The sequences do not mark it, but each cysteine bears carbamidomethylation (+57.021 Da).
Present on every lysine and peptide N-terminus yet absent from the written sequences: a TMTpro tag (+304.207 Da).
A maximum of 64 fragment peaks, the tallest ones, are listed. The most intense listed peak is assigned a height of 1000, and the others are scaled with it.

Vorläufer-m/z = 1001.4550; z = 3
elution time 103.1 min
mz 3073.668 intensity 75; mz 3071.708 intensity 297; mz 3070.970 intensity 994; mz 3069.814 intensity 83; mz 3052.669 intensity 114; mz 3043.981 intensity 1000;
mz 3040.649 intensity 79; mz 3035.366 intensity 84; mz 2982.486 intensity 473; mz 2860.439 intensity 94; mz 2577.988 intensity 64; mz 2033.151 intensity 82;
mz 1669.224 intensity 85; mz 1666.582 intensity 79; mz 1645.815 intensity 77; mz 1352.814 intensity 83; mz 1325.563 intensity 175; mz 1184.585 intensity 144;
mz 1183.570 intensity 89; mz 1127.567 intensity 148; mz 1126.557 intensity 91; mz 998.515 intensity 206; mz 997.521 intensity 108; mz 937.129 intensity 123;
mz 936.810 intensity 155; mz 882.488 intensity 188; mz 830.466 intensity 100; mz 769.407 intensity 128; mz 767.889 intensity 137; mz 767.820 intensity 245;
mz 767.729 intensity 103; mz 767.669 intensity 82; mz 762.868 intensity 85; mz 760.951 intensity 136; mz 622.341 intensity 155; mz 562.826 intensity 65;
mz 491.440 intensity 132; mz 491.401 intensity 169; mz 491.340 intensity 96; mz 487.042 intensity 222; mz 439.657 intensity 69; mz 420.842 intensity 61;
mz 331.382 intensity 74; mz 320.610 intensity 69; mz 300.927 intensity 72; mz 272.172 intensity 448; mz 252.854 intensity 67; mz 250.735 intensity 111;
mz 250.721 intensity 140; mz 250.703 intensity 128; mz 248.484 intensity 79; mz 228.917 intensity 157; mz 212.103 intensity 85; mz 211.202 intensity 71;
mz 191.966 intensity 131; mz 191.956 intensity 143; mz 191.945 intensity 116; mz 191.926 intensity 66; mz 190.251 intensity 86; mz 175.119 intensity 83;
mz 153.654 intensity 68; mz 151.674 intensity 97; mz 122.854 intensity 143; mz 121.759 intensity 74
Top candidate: ESTFLDEGPNEQEIT(ph)PLQHT(ph)PR
How sure: 90%
Molecular formula: C117[13C]7H195N31[15N]2O49P2
Error: -0.0 ppm
Intensity explained: 14%
Bond coverage: 8 of 21
Species: Mus musculus
Observed mass: 3001.343 Da
Stretches of unproven order: E1-T3, P9-T20
Matched peaks: 175.119: y1; 272.172: y2; 622.341: b3; 769.407: b4; 830.466: y7-H3PO4; 882.488: b5; 997.521: b6; 1126.557: b7; 1183.570: b8

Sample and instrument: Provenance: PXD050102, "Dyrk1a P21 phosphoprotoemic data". Derived from Mus musculus. Sample conditions: material: whole brain; time: postnatal day 21; extract: phosphopeptide immunoaffinity enrichment. enzyme=trypsin. Mass spectrometer: Orbitrap Fusion. Fragmentation method: HCD.